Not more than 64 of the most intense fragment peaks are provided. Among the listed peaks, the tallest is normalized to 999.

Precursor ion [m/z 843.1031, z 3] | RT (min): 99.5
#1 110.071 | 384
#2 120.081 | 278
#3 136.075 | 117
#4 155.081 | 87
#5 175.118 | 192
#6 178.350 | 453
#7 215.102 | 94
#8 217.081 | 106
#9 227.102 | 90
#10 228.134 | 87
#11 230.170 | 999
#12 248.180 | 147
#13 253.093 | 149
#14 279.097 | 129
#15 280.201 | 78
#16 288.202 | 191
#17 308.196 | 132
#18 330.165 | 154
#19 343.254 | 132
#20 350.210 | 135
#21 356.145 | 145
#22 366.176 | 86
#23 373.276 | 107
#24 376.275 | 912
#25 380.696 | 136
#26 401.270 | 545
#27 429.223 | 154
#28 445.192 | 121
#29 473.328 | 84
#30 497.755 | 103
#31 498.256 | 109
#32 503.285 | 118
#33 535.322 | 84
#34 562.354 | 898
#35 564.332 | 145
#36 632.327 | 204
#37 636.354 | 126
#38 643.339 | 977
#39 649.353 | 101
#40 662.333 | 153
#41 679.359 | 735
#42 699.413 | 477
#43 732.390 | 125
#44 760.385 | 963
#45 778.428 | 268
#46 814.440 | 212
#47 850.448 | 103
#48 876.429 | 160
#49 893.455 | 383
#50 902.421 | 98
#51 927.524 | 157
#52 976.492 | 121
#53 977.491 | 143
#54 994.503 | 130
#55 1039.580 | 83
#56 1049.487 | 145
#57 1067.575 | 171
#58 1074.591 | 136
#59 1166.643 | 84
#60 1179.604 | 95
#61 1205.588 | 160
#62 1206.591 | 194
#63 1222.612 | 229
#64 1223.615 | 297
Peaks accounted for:
y1 +R	175.118
y2 +I	288.202
y5 +PEE	643.339
y8 +SGD	902.421
y9 +F	1049.487
b1 +[+229.1629]-L	343.254
b2 +C[+57.0215]	503.285
b3 +E	632.327
b4 +Q	760.385
b7 +PPL	1067.575
b8 +V	1166.643
a4	732.390
a7	1039.580
PPL internal	308.196
PEE internal	356.145
PPLVQ internal	535.322
immonium F	120.081
whole tag	230.170
ID: [+229.1629]-LC[+57.0215]EQPPLVQAIFSGDPEEIR (confidence 99%)
Molecular formula: C109[13C]4H180N27[15N]O35S; Precursor error: -4.6 ppm; Share of listed intensity explained: 34%; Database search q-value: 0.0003; Protein: Serine/threonine-protein phosphatase 6 regulatory ankyrin repeat subunit B (Ankrd44, B2RXR6); Residues: 6-25; Organism: Mus musculus; Measured neutral mass: 2526.287 Da

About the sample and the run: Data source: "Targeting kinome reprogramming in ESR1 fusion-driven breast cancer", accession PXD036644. The study covers Homo sapiens and Mus musculus. Experimental condition: material: patient-derived xenograft tumor; clinical group: ER-positive breast cancer; fraction: 04. Digested with trypsin. Instrument = LTQ Orbitrap; fragmentation = HCD.